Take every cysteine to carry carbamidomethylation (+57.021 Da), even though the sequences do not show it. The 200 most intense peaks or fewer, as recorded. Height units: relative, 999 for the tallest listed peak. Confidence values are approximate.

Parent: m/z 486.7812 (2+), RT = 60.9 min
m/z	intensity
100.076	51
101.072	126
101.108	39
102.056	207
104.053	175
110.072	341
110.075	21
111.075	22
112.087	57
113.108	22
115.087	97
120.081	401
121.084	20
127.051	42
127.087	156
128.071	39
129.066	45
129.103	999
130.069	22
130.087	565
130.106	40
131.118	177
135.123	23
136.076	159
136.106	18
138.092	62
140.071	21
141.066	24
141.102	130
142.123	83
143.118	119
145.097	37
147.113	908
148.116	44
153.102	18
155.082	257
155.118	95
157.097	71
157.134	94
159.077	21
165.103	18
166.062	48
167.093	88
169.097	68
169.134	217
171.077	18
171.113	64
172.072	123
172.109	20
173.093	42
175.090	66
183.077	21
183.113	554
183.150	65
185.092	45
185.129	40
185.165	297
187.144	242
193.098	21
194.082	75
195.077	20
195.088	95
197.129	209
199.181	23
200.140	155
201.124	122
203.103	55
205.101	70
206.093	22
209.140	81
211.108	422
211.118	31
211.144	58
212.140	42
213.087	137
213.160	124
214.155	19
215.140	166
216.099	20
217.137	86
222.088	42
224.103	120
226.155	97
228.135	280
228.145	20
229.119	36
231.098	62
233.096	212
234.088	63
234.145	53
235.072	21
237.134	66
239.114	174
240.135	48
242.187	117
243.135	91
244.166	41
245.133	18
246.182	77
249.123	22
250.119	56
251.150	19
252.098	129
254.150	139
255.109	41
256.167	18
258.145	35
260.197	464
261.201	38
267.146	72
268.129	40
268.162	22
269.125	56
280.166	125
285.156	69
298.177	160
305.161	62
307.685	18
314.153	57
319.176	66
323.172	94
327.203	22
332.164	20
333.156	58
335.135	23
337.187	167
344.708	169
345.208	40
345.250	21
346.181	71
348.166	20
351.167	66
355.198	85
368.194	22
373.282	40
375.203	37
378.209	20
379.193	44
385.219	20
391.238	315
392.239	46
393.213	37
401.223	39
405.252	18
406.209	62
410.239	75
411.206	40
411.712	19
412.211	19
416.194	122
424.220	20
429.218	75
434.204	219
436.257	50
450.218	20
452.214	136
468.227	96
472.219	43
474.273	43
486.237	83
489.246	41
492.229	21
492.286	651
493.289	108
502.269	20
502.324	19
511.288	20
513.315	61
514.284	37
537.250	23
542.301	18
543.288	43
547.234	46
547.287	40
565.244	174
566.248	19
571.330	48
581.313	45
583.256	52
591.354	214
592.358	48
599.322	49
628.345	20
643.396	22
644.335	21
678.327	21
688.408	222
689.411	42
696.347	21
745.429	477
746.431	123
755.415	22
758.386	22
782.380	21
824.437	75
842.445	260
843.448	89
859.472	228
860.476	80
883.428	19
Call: LNGPVTMLK (confidence 99%)
PTMs: none
Theoretical neutral mass: 971.5474 Da
Backbone bonds with an ion: 8 of 8
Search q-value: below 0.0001
Measured neutral mass: 971.548 Da
Ions assigned: 101.11 [imm. K] | 104.05 [imm. M] | 129.10 [y1-H2O] | 130.09 [y1-NH3] | 130.11 [y1-H2O 13C] | 147.11 [y1] | 148.12 [y1 13C] | 200.14 [a2] | 211.11 [b2-NH3] | 228.14 [b2] | 242.19 [y2-H2O] | 254.15 [GPV internal] | 260.20 [y2] | 261.20 [y2 13C] | 267.15 [b3-H2O] | 268.13 [b3-NH3] | 269.13 [NGP internal] | 280.17 [PVT-H2O internal] | 285.16 [b3] | 298.18 [PVT internal] | 314.15 [VTM-H2O internal] | 332.16 [VTM internal] | 344.71 [y6++] | 345.21 [y6++ 13C] | 346.18 [TML internal] | 355.20 [GPVT internal] | 368.19 [NGPV internal] | 391.24 [y3] | 392.24 [y3 13C] | 429.22 [PVTM internal] | 474.27 [y4-H2O] | 492.29 [y4] | 493.29 [y4 13C] | 542.30 [PVTML internal] | 591.35 [y5] | 592.36 [y5 13C] | 688.41 [y6] | 689.41 [y6 13C] | 745.43 [y7] | 746.43 [y7 13C] | 842.45 [y8-NH3] | 843.45 [y8-NH3 13C] | 859.47 [y8] | 860.48 [y8 13C]

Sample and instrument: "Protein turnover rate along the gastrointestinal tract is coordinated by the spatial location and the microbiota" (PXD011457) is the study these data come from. Sample source (organism): Mus musculus. Experimental condition: fraction: SAX fraction pH 11. Cleavage enzyme: trypsin. Ion dissociation was performed by HCD.